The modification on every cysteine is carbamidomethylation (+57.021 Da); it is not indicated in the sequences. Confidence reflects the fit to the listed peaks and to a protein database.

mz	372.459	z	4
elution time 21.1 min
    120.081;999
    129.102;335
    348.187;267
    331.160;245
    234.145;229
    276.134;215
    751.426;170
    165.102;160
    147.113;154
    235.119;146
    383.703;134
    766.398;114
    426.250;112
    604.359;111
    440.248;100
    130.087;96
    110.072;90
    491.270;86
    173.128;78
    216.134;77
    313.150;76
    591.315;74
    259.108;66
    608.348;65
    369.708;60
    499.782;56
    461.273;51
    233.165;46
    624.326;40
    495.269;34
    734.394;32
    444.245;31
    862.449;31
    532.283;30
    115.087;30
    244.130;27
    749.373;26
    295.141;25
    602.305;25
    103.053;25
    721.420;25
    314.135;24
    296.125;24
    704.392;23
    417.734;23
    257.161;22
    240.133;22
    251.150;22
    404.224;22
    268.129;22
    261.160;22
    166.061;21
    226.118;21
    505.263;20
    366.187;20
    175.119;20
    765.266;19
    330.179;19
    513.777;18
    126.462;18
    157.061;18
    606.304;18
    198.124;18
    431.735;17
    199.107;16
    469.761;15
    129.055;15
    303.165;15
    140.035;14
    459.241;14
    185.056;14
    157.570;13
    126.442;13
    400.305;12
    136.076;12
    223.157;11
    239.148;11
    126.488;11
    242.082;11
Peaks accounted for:
imm(F)	120.081
y1-H2O	129.102
y3	348.187
y3-NH3	331.160
y2	234.145
b2	276.134
y1	147.113
int(PH)	235.119
b6 2+	383.703
b6	766.398
b7 2+	440.248
y1-NH3	130.087
imm(H)	110.072
int(KQPH)	491.270
y2-H2O	216.134
y5-NH3	591.315
b2-NH3	259.108
y5	608.348
y4	461.273
int(IF-CO)	233.165
int(PHIF)	495.269
y4-NH3	444.245
b7-NH3	862.449
b4	532.283
b6-NH3	749.373
y6	721.420
y6-NH3	704.392
int(QK)	257.161
int(HI)	251.150
b3	404.224
int(IF)	261.160
int(QP)	226.118
b8-NH3 2+	505.263
y3-H2O	330.179
b8 2+	513.777
int(QP-CO)	198.124
b7-NH3 2+	431.735
y8-NH3 2+	469.761
int(HI-CO)	223.157
First choice: FQKQPHIFLNSK - 99%
Observed mass: 1485.807 Da

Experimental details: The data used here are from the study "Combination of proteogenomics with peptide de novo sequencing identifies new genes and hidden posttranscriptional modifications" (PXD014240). Source species: Sordaria macrospora. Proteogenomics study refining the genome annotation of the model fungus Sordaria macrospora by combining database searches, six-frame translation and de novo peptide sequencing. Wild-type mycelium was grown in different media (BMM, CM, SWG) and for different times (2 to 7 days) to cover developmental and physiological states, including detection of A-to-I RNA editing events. Sample details: strain: R19027 (wild type); genotype: wild type; genome: PRJNA391581; material: mycelium; time: 7 days; medium: BMM liquid medium; method: trypsin digestion, pH 8. Enzyme: trypsin.